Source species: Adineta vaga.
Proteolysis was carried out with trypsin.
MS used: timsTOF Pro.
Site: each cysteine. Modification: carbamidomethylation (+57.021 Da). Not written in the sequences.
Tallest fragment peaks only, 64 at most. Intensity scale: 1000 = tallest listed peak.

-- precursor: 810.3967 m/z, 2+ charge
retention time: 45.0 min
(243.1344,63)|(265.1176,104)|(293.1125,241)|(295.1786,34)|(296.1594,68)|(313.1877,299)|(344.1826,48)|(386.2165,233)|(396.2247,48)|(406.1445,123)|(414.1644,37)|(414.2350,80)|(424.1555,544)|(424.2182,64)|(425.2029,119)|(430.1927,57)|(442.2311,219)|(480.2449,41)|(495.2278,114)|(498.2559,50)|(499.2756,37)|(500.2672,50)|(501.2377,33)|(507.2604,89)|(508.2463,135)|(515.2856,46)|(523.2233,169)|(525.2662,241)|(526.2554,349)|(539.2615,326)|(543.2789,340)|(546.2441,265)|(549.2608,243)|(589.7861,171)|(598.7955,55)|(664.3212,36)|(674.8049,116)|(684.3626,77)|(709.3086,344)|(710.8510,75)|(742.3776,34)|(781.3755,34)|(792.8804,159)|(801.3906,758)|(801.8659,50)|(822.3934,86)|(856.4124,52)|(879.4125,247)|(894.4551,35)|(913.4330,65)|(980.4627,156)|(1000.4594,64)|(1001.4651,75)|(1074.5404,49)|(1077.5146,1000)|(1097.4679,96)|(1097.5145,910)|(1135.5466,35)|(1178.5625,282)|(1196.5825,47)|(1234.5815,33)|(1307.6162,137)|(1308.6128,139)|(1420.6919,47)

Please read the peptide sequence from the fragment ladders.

Precursor record: m/z 810.3967 | charge 2+ | neutral mass 1618.779 Da.

Starting from water plus a proton (19.018), the y series reads from the C-terminus:
y? 386.2165: +367.1987 = an unassigned stretch
y? 546.2441: +160.0276 = C(+57.02)
y? 709.3086: +163.0645 = Y
y? 822.3934: +113.0848 = L/I
y? 879.4125: +57.0191 = G
y? 980.4627: +101.0502 = T
y? 1077.5146: +97.0519 = P
y? 1178.5625: +101.0479 = T
y? 1307.6162: +129.0537 = E
y? 1420.6919: +113.0757 = L/I
Mass difference, last y ion to MH+: 199.09 = a gap that may be A + Q (this step gives no order)

b series, reading in from the N-terminus, initial value a proton (1.007):
b? 313.1877: +312.1804 = an unassigned stretch
b? 442.2311: +129.0434 = E
b? 543.2789: +101.0478 = T
b? 1074.5404: +531.2615 = an unassigned stretch
b? 1234.5815: +160.0411 = C(+57.02)
Difference between MH+ less water and the last b ion: 367.19 = an unassigned stretch

These singly charged ions give only part of the sequence: <gap 199.09>LETPTGLYC<gap 367.1987>. L stands for leucine or isoleucine, which have the same mass.

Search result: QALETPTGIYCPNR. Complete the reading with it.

199.09 = QA (calculated 199.096)
367.1987 = PNR (calculated 367.197)
Whole peptide: calculated 1618.777 Da, measured 1618.779.

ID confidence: 0.99
Ion assignments:
1077.5146,y9
801.3906,p-18^2+
526.2554,b5-17
709.3086,y5
543.2789,b5
539.2615,y9^2+
313.1877,b3
1178.5625,y10
546.2441,y4
879.4125,y7
525.2662,b5-18
386.2165,y3
442.2311,b4
589.7861,y10^2+
980.4627,y8
1308.6128,y11 13C
1307.6162,y11
425.2029,b4-17
822.3934,y6
414.2350,a4
710.8510,y12^2+
296.1594,b3-17
424.2182,b4-18
243.1344,internal LE
1074.5404,b10
344.1826,internal LET
1420.6919,y12
515.2856,a5
894.4551,b9-17
781.3755,b8-17
295.1786,b3-18
1234.5815,b11
Probably mixed in: EYMVPSGGDWSVHR/2 at m/z 810.37, with b2 293.1125, b3 424.1555, b4 523.2233, y5 684.3626, y7 856.4124, y8 913.4330, y9 1000.4594, y10 1097.5145, y11 1196.5825